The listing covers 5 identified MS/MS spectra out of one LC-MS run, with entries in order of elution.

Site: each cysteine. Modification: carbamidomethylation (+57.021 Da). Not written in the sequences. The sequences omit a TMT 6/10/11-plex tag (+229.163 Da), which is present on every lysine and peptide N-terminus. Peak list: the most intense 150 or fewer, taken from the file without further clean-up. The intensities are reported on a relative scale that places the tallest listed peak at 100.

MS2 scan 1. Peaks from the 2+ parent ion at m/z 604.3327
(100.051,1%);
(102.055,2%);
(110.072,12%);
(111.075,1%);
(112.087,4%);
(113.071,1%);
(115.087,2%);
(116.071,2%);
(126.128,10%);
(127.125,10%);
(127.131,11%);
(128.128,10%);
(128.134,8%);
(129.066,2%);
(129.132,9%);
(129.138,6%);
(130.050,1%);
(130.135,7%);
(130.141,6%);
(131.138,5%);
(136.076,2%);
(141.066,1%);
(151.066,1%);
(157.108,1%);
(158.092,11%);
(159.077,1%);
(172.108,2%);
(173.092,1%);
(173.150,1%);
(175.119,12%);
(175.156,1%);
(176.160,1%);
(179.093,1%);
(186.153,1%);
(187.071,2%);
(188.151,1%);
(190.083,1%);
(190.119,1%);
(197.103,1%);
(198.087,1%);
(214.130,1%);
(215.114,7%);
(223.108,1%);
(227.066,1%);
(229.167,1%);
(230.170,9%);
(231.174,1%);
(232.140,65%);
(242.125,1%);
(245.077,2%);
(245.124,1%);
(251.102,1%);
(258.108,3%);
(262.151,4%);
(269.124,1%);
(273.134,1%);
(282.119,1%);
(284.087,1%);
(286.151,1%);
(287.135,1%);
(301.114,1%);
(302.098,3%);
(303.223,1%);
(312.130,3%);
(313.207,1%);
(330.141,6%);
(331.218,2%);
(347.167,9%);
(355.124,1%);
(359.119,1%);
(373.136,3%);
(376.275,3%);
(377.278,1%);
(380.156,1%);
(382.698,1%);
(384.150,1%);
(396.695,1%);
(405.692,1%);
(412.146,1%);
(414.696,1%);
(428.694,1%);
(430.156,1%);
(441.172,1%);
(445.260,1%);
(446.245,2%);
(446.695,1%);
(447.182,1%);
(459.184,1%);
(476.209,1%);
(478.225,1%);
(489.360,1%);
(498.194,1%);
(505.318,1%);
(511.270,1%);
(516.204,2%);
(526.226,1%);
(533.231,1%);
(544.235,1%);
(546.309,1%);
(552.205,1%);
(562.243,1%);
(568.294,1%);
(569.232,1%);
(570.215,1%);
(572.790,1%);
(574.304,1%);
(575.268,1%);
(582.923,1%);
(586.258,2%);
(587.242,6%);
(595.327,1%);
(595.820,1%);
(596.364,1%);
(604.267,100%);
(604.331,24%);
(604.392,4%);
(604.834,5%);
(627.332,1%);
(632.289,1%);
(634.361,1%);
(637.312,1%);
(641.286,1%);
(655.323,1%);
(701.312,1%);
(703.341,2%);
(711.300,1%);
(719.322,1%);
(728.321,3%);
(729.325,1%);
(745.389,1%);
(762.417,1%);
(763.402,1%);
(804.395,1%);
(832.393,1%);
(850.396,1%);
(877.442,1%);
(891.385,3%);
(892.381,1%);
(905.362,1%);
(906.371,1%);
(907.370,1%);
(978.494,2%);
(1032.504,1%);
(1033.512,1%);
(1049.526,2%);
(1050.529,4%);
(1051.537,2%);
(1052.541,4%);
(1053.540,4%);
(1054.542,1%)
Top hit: TDGAEEK
Match confidence: 90%
Mods: only the fixed ones
Monoisotopic mass: 1206.6498 Da
Intensity explained: 29%
Residues the ladder does not order: G3-A4
Peak annotations:
* 376.275 = y1
* 505.318 = y2
* 634.361 = y3
* 762.417 = y5
* 877.442 = y6
* 331.218 = b1
* 446.245 = b2
* 574.304 = b4
* 703.341 = b5
* 832.393 = b6
* 745.389 = y5-NH3
* 303.223 = a1
* 546.309 = a4
* 804.395 = a6
* 595.327 = p-H2O 2+
* 595.820 = p-NH3 2+
* 604.331 = p 2+
* 102.055 = E immonium
* 230.170 = cleaved tag
* 126.128 = tag reporter
* 127.125 = tag reporter
* 127.131 = tag reporter
* 128.128 = tag reporter
* 128.134 = tag reporter
* 129.132 = tag reporter
* 129.138 = tag reporter
* 130.135 = tag reporter
* 130.141 = tag reporter
* 131.138 = tag reporter
* 231.174 = cleaved tag isotope
* 377.278 = y1 isotope
* 604.834 = p 2+ isotope

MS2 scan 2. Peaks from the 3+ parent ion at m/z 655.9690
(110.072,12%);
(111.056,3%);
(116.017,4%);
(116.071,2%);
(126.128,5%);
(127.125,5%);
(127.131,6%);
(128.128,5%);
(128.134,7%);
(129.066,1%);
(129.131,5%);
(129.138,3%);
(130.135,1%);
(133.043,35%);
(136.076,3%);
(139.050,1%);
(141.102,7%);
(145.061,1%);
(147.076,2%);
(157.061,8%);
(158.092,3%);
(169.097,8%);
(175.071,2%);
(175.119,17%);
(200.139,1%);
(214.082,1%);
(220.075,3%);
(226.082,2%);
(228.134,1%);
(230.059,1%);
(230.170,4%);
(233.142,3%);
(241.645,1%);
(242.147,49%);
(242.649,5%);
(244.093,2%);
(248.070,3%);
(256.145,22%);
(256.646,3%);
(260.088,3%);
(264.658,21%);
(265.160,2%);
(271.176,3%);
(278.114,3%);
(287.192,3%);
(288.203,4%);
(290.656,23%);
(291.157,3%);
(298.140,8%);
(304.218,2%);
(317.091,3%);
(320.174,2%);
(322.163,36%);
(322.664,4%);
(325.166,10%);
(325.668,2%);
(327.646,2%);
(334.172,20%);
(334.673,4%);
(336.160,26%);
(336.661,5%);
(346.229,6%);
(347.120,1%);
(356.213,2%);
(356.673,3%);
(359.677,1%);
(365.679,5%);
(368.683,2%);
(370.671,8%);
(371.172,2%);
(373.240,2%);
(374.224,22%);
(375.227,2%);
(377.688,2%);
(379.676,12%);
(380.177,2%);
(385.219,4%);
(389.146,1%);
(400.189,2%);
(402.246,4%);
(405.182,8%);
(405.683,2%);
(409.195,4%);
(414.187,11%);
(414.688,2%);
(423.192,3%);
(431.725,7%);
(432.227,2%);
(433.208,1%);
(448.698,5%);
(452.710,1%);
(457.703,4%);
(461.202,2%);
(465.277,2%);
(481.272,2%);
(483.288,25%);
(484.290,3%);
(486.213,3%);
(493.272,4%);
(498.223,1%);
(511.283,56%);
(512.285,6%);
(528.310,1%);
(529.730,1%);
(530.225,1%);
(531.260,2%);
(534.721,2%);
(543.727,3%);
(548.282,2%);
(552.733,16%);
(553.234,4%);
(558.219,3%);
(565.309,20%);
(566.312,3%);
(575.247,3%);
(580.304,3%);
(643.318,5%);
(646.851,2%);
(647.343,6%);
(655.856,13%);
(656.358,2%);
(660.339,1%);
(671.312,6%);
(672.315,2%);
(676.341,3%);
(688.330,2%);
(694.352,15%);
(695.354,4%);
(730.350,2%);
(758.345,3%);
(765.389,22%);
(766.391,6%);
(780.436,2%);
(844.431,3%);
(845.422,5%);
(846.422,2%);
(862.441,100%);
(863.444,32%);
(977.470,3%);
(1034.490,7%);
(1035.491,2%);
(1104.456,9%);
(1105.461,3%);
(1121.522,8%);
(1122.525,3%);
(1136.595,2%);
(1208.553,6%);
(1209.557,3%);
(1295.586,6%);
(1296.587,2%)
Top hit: GSHCSSSGDPAEYNLR
Match confidence: 99%
Mods: only the fixed ones
Monoisotopic mass: 1964.8849 Da
Intensity explained: 71%
Residues the ladder does not order: none
Peak annotations:
* 175.119 = y1
* 288.203 = y2
* 402.246 = y3
* 565.309 = y4
* 694.352 = y5
* 765.389 = y6
* 862.441 = y7
* 431.725 = y7 2+
* 977.470 = y8
* 1034.490 = y9
* 1121.522 = y10
* 1208.553 = y11
* 1295.586 = y12
* 287.192 = b1
* 374.224 = b2
* 511.283 = b3
* 256.145 = b3 2+
* 671.312 = b4
* 336.160 = b4 2+
* 758.345 = b5
* 379.676 = b5 2+
* 423.192 = b6 2+
* 1104.456 = b9
* 552.733 = b9 2+
* 158.092 = y1-NH3
* 271.176 = y2-NH3
* 385.219 = y3-NH3
* 548.282 = y4-NH3
* 676.341 = y5-H2O
* 844.431 = y7-H2O
* 845.422 = y7-NH3
* 356.213 = b2-H2O
* 493.272 = b3-H2O
* 370.671 = b5-H2O 2+
* 414.187 = b6-H2O 2+
* 457.703 = b7-H2O 2+
* 486.213 = b8-H2O 2+
* 543.727 = b9-H2O 2+
* 346.229 = a2
* 483.288 = a3
* 643.318 = a4
* 730.350 = a5
* 141.102 = int PA-CO
* 145.061 = int SG
* 147.076 = int SS-CO
* 157.061 = int SS-H2O
* 169.097 = int PA
* 175.071 = int SS
* 200.139 = int NL-CO
* 220.075 = int CS-CO
* 228.134 = int NL
* 230.059 = int CS-H2O
* 248.070 = int CS
* 260.088 = int SGD
* 278.114 = int YN
* 298.140 = int PAE
* 347.120 = int SSGD
* 461.202 = int PAEY
* 575.247 = int PAEYN
* 688.330 = int PAEYNL
* 110.072 = H immonium
* 133.043 = C(cam) immonium
* 136.076 = Y immonium
* 230.170 = cleaved tag
* 126.128 = tag reporter
* 127.125 = tag reporter
* 127.131 = tag reporter
* 128.128 = tag reporter
* 128.134 = tag reporter
* 129.131 = tag reporter
* 129.138 = tag reporter
* 130.135 = tag reporter
* 256.646 = b3 2+ isotope
* 336.661 = b4 2+ isotope
* 371.172 = b5-H2O 2+ isotope
* 375.227 = b2 isotope
* 380.177 = b5 2+ isotope
* 414.688 = b6-H2O 2+ isotope
* 432.227 = y7 2+ isotope
* 484.290 = a3 isotope
* 512.285 = b3 isotope
* 553.234 = b9 2+ isotope
* 566.312 = y4 isotope
* 672.315 = b4 isotope
* 695.354 = y5 isotope
* 766.391 = y6 isotope
* 846.422 = y7-NH3 isotope
* 863.444 = y7 isotope
* 1035.491 = y9 isotope
* 1105.461 = b9 isotope
* 1122.525 = y10 isotope
* 1209.557 = y11 isotope
* 1296.587 = y12 isotope

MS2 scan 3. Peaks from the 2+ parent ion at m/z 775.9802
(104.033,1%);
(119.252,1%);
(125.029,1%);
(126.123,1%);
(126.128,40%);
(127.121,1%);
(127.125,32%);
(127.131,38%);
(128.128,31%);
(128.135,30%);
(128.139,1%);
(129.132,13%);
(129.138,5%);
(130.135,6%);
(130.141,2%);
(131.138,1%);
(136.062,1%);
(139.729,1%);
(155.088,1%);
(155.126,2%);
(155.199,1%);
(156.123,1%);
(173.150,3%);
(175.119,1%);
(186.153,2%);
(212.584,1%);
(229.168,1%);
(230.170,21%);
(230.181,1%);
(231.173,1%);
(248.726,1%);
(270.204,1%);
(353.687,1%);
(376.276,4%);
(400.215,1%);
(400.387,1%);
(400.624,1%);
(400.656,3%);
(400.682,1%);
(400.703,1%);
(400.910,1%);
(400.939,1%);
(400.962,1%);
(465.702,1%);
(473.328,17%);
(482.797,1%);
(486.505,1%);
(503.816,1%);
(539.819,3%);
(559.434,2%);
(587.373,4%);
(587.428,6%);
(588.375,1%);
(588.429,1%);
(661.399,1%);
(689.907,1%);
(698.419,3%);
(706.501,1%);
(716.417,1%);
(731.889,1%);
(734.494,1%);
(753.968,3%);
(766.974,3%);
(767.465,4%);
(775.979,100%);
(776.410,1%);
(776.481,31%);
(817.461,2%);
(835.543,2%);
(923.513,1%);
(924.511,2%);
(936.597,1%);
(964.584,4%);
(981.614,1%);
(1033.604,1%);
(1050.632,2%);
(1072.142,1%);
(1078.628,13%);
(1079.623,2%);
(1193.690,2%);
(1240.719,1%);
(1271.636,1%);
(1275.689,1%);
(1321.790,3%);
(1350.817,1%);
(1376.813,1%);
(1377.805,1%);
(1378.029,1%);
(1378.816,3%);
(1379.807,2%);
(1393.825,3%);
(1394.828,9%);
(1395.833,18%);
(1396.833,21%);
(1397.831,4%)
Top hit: KFTENPK
Match confidence: 99%
Mods: only the fixed ones
Monoisotopic mass: 1549.9437 Da
Intensity explained: 79%
Residues the ladder does not order: none
Peak annotations:
* 376.276 = y1
* 473.328 = y2
* 587.373 = y3
* 716.417 = y4
* 817.461 = y5
* 587.428 = b1
* 734.494 = b2
* 835.543 = b3
* 964.584 = b4
* 482.797 = b4 2+
* 1078.628 = b5
* 539.819 = b5 2+
* 559.434 = a1
* 706.501 = a2
* 936.597 = a4
* 1050.632 = a5
* 766.974 = p-H2O 2+
* 767.465 = p-NH3 2+
* 775.979 = p 2+
* 230.170 = cleaved tag
* 126.123 = tag reporter
* 126.128 = tag reporter
* 127.121 = tag reporter
* 127.125 = tag reporter
* 127.131 = tag reporter
* 128.128 = tag reporter
* 128.135 = tag reporter
* 128.139 = tag reporter
* 129.132 = tag reporter
* 129.138 = tag reporter
* 130.135 = tag reporter
* 130.141 = tag reporter
* 131.138 = tag reporter
* 231.173 = cleaved tag isotope
* 588.375 = y3 isotope
* 588.429 = b1 isotope
* 776.481 = p 2+ isotope
* 1079.623 = b5 isotope

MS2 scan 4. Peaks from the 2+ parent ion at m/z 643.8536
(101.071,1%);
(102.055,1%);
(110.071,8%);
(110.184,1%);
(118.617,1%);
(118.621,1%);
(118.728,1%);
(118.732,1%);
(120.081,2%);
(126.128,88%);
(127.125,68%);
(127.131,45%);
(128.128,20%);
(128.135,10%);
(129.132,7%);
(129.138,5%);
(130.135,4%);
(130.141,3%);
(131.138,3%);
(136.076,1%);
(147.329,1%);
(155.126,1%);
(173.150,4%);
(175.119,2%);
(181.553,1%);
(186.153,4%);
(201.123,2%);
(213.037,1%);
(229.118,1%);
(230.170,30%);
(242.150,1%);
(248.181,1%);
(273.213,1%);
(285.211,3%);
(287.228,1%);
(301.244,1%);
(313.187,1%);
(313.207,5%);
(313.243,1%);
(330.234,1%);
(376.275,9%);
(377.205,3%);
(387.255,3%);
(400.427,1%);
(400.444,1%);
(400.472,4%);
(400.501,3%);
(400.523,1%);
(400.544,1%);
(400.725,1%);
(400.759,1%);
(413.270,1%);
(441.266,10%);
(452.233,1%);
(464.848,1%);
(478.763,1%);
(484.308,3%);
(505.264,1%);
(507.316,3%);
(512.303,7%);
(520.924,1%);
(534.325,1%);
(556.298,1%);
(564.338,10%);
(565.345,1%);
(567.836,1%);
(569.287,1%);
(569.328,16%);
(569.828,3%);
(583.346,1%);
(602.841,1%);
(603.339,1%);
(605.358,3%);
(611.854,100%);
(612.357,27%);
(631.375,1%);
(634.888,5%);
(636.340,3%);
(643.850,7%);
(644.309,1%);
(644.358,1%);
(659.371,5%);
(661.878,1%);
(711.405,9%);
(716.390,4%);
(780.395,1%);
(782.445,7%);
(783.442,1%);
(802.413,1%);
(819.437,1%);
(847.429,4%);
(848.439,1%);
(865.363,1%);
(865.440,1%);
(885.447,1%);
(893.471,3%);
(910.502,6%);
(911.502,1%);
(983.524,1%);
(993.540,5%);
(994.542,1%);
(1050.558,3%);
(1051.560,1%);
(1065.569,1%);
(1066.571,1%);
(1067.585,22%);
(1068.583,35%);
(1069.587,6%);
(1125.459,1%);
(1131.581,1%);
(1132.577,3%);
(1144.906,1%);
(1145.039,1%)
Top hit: M(+15.99)QAFGMK
Match confidence: 90%
Mods: oxidation on M1
Monoisotopic mass: 1285.6928 Da
Intensity explained: 72%
Residues the ladder does not order: none
Peak annotations:
* 376.275 = y1
* 507.316 = y2
* 564.338 = y3
* 711.405 = y4
* 782.445 = y5
* 910.502 = y6
* 377.205 = b1
* 505.264 = b2
* 780.395 = b5
* 893.471 = y6-NH3
* 441.266 = b2-CH4SO
* 512.303 = b3-CH4SO
* 659.371 = b4-CH4SO
* 716.390 = b5-CH4SO
* 847.429 = b6-CH4SO
* 611.854 = p-CH4SO 2+
* 643.850 = p 2+
* 101.071 = Q immonium
* 120.081 = F immonium
* 230.170 = cleaved tag
* 126.128 = tag reporter
* 127.125 = tag reporter
* 127.131 = tag reporter
* 128.128 = tag reporter
* 128.135 = tag reporter
* 129.132 = tag reporter
* 129.138 = tag reporter
* 130.135 = tag reporter
* 130.141 = tag reporter
* 131.138 = tag reporter
* 565.345 = y3 isotope
* 612.357 = p-CH4SO 2+ isotope
* 783.442 = y5 isotope
* 848.439 = b6-CH4SO isotope
* 911.502 = y6 isotope

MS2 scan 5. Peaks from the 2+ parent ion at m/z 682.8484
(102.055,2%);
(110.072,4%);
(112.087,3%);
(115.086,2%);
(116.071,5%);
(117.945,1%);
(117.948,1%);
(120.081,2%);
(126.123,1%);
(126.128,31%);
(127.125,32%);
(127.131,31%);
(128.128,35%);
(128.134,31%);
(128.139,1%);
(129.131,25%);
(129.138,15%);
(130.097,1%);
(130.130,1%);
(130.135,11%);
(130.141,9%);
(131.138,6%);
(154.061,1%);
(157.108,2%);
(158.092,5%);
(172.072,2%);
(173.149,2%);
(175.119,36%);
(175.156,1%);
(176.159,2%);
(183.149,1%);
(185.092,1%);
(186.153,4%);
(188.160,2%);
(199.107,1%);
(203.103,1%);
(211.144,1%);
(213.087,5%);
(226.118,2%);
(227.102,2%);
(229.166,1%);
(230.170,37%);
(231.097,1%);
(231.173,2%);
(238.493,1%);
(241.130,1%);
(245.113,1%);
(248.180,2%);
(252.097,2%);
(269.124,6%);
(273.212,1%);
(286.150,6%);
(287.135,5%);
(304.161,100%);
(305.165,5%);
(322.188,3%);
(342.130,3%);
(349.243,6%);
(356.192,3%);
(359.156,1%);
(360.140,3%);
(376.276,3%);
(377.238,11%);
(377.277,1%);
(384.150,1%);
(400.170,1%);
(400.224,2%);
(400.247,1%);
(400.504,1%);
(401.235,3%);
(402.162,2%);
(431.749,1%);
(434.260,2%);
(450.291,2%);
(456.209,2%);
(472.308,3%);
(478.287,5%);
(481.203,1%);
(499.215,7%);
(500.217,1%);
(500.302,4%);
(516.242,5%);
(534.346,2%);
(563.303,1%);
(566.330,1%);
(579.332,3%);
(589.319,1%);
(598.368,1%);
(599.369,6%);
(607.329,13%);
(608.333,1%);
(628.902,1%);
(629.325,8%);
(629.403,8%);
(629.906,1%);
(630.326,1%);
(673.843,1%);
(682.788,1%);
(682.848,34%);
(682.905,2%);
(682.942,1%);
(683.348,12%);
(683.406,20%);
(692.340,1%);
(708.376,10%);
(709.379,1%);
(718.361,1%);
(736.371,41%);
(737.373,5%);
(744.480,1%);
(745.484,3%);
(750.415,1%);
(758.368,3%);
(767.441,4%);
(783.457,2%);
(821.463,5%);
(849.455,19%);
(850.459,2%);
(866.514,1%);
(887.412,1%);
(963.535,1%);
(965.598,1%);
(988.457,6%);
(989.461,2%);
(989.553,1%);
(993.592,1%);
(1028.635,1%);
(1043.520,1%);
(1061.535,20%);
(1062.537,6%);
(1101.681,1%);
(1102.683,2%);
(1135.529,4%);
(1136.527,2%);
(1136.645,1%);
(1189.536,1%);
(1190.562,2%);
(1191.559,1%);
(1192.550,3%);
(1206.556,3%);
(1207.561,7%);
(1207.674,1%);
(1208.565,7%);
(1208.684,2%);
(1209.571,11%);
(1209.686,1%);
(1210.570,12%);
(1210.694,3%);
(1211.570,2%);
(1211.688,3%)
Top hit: FTEELPDER
Match confidence: 99%
Mods: only the fixed ones
Monoisotopic mass: 1363.6823 Da
Intensity explained: 78%
Residues the ladder does not order: P6-D7
Peak annotations:
* 175.119 = y1
* 304.161 = y2
* 516.242 = y4
* 629.325 = y5
* 758.368 = y6
* 887.412 = y7
* 988.457 = y8
* 377.238 = b1
* 478.287 = b2
* 607.329 = b3
* 736.371 = b4
* 849.455 = b5
* 1061.535 = b7
* 157.108 = y1-H2O
* 158.092 = y1-NH3
* 286.150 = y2-H2O
* 287.135 = y2-NH3
* 402.162 = y3-NH3
* 499.215 = y4-NH3
* 589.319 = b3-H2O
* 718.361 = b4-H2O
* 1043.520 = b7-H2O
* 349.243 = a1
* 450.291 = a2
* 579.332 = a3
* 708.376 = a4
* 821.463 = a5
* 673.843 = p-H2O 2+
* 682.848 = p 2+
* 183.149 = int LP-CO
* 185.092 = int PD-CO
* 203.103 = int TE-CO
* 211.144 = int LP
* 213.087 = int PD
* 231.097 = int TE
* 342.130 = int PDE
* 360.140 = int TEE
* 102.055 = E immonium
* 112.087 = R-NH3 immonium
* 120.081 = F immonium
* 230.170 = cleaved tag
* 126.123 = tag reporter
* 126.128 = tag reporter
* 127.125 = tag reporter
* 127.131 = tag reporter
* 128.128 = tag reporter
* 128.134 = tag reporter
* 128.139 = tag reporter
* 129.131 = tag reporter
* 129.138 = tag reporter
* 130.130 = tag reporter
* 130.135 = tag reporter
* 130.141 = tag reporter
* 131.138 = tag reporter
* 231.173 = cleaved tag isotope
* 305.165 = y2 isotope
* 500.217 = y4-NH3 isotope
* 608.333 = b3 isotope
* 630.326 = y5 isotope
* 683.348 = p 2+ isotope
* 709.379 = a4 isotope
* 737.373 = b4 isotope
* 850.459 = b5 isotope
* 989.461 = y8 isotope
* 1062.537 = b7 isotope

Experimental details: Species of origin: Rattus norvegicus. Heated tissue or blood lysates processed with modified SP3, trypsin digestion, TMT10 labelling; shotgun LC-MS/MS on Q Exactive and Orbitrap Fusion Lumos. Cleaved with trypsin. The method of fragmentation was HCD.